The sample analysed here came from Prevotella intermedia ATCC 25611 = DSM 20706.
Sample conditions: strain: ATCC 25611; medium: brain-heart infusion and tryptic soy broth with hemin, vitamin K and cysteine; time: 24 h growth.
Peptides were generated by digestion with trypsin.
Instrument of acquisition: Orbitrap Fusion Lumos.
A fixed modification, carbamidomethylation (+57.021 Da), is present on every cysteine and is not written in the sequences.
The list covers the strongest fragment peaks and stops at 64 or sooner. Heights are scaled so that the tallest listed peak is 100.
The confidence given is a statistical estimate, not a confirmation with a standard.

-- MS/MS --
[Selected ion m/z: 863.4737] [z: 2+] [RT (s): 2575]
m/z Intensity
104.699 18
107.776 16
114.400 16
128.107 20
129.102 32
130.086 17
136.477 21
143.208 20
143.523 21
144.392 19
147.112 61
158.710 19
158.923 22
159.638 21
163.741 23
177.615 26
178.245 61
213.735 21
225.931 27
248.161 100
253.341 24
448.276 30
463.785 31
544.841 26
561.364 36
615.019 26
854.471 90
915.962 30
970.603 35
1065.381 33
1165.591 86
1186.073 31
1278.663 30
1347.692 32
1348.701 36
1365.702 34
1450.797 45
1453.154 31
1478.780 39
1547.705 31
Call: [+42.0106]-IGNEEVRPIDISITK, probability 0.25
Fragment matches: 128.107: a1 | 129.102: y1-H2O | 130.086: y1-NH3 | 147.112: y1 | 248.161: y2 | 448.276: y4 | 561.364: y5 | 854.471: precursor-H2O(2+) | 1165.591: b10 | 1278.663: b11 | 1347.692: b12-H2O | 1348.701: b12-NH3 | 1365.702: b12 | 1450.797: a13 | 1478.780: b13